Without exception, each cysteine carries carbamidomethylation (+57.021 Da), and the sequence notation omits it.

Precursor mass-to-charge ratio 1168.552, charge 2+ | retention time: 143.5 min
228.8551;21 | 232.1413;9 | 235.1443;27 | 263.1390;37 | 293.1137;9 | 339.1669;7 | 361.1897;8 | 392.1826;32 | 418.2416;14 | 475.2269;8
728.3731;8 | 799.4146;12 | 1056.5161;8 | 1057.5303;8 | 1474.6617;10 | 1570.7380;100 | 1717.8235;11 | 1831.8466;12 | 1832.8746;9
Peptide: VYEINFPSSQDAWAYFSVGR [very high, 99%]
Modified residues: none
Formula: C109H150N26O32
Calculated monoisotopic mass: 2335.0909 Da
Cleavages seen: 10 of 19
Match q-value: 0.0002
Protein match: Acetyl-CoA carboxylase (pod-2, H2L0M0)
Protein positions: 571-590
Taxon: Caenorhabditis elegans
Ion assignments:
232.1413	y2
235.1443	a2
263.1390	b2
293.1137	int(YE)
392.1826	b3
418.2416	y4
728.3731	y6
799.4146	y7
1056.5161	y9
1570.7380	y14
1717.8235	y15
1831.8466	y16

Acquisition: Origin (species): Caenorhabditis elegans. Experimental condition: material: whole animals, neuronal proteins labelled by TurboID; genotype: pkc-1(nj3) loss of function; pan-neuronal TurboID; time: young adult; extract: streptavidin-enriched proteins, total peptides. Peptides were generated by digestion with trypsin. Fragmentation: HCD; instrument: Q Exactive HF.